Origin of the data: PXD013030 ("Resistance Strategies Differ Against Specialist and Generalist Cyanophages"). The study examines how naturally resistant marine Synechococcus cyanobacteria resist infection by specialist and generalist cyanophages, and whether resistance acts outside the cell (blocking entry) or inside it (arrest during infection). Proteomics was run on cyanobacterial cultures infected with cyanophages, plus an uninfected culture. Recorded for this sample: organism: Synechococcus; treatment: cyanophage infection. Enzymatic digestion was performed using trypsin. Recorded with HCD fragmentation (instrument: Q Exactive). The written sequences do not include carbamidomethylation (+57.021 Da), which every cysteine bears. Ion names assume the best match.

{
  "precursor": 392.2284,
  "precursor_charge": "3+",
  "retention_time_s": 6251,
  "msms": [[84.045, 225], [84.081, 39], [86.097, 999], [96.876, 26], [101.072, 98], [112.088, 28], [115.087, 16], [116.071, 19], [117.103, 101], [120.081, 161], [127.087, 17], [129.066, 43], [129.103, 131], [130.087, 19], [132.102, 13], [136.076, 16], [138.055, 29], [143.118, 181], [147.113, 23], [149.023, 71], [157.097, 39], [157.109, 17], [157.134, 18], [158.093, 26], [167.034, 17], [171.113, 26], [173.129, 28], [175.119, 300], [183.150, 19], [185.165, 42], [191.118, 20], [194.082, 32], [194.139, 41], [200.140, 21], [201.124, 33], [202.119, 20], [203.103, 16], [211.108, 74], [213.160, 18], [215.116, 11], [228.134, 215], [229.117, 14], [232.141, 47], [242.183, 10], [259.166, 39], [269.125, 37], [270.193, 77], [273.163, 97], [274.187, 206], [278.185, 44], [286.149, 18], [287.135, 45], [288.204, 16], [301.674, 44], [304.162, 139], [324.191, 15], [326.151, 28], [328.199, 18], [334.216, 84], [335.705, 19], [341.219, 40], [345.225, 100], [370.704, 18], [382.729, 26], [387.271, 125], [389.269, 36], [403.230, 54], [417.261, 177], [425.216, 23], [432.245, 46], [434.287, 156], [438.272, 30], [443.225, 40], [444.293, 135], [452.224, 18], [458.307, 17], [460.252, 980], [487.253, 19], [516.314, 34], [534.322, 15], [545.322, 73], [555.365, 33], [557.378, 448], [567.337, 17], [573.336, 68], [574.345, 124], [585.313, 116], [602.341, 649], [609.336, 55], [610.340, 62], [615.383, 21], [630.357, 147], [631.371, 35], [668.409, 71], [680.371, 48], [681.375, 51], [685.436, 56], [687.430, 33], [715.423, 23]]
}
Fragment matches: y1 (175.119), y2 (304.162), y3 (403.230), y3²⁺ (202.119), y4 (460.252), y5 (573.336), y6 (630.357), b2 (270.193), b3 (417.261), b4 (545.322), b4²⁺ (273.163), b5 (602.341), b5²⁺ (301.674), b6 (715.423), y1-H2O (157.109), y1-NH3 (158.093), y2-H2O (286.149), y2-NH3 (287.135), y4-NH3 (443.225), y7-H2O²⁺ (370.704), b2-NH3²⁺ (127.087), b5-NH3 (585.313), a3 (389.269), a5 (574.345), a6 (687.430), internal GV-CO (129.103), internal GI-CO (143.118), internal GV (157.097), internal GI (171.113), internal VE-CO (201.124), internal VE-H2O (211.108), internal GIG (228.134), internal VE (229.117), Imm-E-H2O (84.045), Imm-L/I (86.097), Imm-Q (101.072), Imm-R-NH3 (112.088), Imm-F (120.081)
First choice: RIFQGIGVER
P(correct): 0.99
Mods: none | Mass error: +1.3 ppm | Matched intensity: 65% | Backbone bonds with an ion: 8 of 9 | Observed mass: 1173.663 Da | Order taken from the database: R1-I2